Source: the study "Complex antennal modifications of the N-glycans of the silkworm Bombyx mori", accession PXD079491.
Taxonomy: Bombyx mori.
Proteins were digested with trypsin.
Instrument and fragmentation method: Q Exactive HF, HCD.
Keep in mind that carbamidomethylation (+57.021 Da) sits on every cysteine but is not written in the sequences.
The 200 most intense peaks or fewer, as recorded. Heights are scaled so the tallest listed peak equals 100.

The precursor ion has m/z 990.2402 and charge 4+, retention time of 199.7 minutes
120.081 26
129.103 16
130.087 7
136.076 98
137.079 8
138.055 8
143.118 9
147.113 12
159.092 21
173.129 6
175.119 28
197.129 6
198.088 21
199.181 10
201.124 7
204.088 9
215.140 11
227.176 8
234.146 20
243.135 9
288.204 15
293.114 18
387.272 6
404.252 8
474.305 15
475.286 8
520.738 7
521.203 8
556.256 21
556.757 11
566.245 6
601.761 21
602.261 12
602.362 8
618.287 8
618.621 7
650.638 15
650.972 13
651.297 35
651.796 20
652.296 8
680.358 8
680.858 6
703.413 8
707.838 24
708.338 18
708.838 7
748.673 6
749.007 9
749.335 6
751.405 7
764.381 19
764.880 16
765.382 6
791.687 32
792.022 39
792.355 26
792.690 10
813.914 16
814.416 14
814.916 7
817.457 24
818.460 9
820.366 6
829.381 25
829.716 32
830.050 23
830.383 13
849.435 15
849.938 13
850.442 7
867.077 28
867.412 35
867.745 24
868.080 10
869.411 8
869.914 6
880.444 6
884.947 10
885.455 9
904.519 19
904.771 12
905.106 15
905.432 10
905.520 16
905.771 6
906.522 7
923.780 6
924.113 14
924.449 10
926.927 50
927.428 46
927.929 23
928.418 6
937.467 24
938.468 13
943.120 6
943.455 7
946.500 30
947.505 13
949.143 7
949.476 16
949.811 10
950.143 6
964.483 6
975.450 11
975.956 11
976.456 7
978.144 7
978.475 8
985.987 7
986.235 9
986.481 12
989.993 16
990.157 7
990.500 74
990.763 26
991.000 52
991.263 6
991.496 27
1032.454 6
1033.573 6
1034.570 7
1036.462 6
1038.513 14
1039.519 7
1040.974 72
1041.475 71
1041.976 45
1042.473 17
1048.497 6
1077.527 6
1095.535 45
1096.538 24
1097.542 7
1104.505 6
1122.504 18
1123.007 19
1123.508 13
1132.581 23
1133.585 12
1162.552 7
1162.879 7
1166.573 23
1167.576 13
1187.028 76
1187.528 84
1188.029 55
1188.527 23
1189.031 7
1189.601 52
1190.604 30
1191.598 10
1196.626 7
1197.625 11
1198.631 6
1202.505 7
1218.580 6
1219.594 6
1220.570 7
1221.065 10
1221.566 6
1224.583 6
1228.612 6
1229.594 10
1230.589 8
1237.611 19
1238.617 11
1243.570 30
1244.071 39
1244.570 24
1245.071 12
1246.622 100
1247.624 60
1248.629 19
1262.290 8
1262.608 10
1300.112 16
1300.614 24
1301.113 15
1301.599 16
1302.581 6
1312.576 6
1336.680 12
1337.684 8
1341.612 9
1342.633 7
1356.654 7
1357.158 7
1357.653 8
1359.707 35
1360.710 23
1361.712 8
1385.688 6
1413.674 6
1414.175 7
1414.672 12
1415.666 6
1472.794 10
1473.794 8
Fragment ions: 175.12 is y1 +R; 288.20 is y2 +I; 387.27 is y3 +V; 474.31 is y4 +S; 602.36 is y5 +Q; 703.41 is y6 +T; 817.46 is y7 +N; 946.50 is y8 +E; 1132.58 is y9 +W; 1189.60 is y10 +G; 1246.62 is y11 +G; 1359.71 is y12 +I; 680.36 is y12²⁺; 1472.79 is y13 +I; 1341.61 is b12; 869.41 is b16²⁺; 926.93 is b17²⁺ +D; 618.29 is b17³⁺; 975.45 is b18²⁺ +P; 650.64 is b18³⁺; 1040.97 is b19²⁺ +M; 1122.50 is b20²⁺ +Y; 748.67 is b20³⁺; 1187.03 is b21²⁺ +E; 791.69 is b21³⁺; 1243.57 is b22²⁺ +I; 829.38 is b22³⁺; 1300.11 is b23²⁺ +I; 867.08 is b23³⁺; 1356.65 is b24²⁺ +I; 904.77 is b24³⁺; 923.78 is b25³⁺ +G; 1413.67 is b26²⁺ +G; 1228.61 is y11-H2O; 1229.59 is y11-NH3; 1032.45 is b19-NH3²⁺; 173.13 is int SL-CO; 197.13 is int LT-H2O; 199.18 is int II-CO; 201.12 is int SL; 215.14 is int LT; 227.18 is int II; 243.14 is int EI; 293.11 is int YE; 136.08 is imm Y; 159.09 is imm W; 137.08 is imm Y+i; 618.62 is b17³⁺+i; 650.97 is b18³⁺+i; 680.86 is y12²⁺+i; 749.01 is b20³⁺+i; 749.34 is b20³⁺+2i; 792.02 is b21³⁺+i; 792.36 is b21³⁺+2i; 792.69 is b21³⁺+3i; 818.46 is y7+i; 829.72 is b22³⁺+i; 830.05 is b22³⁺+2i; 830.38 is b22³⁺+3i; 867.41 is b23³⁺+i; 867.75 is b23³⁺+2i; 868.08 is b23³⁺+3i; 869.91 is b16²⁺+i; 905.11 is b24³⁺+i; 905.43 is b24³⁺+2i; 905.77 is b24³⁺+3i; 924.11 is b25³⁺+i; 924.45 is b25³⁺+2i; 927.43 is b17²⁺+i; 927.93 is b17²⁺+2i; 947.51 is y8+i; 975.96 is b18²⁺+i; 976.46 is b18²⁺+2i; 1041.48 is b19²⁺+i; 1041.98 is b19²⁺+2i; 1042.47 is b19²⁺+3i; 1123.01 is b20²⁺+i; 1123.51 is b20²⁺+2i; 1133.59 is y9+i; 1187.53 is b21²⁺+i; 1188.03 is b21²⁺+2i; 1188.53 is b21²⁺+3i; 1190.60 is y10+i; 1191.60 is y10+2i; 1230.59 is y11-NH3+i; 1244.07 is b22²⁺+i; 1244.57 is b22²⁺+2i; 1245.07 is b22²⁺+3i; 1247.62 is y11+i; 1248.63 is y11+2i; 1300.61 is b23²⁺+i; 1301.11 is b23²⁺+2i; 1357.16 is b24²⁺+i; 1357.65 is b24²⁺+2i; 1360.71 is y12+i; 1361.71 is y12+2i; 1414.18 is b26²⁺+i; 1414.67 is b26²⁺+2i; 1473.79 is y13+i
Best match: GPHNCHVSLTTHPAEVDPMYEIIIGGWENTQSVIR
Conf.: near certain, 99%
Mods: only the fixed ones | Chemical formula: C173H265N49O54S2 | Precursor mass error: +9.6 ppm | Order not fixed by the main ion series: G1-H12, P13-V16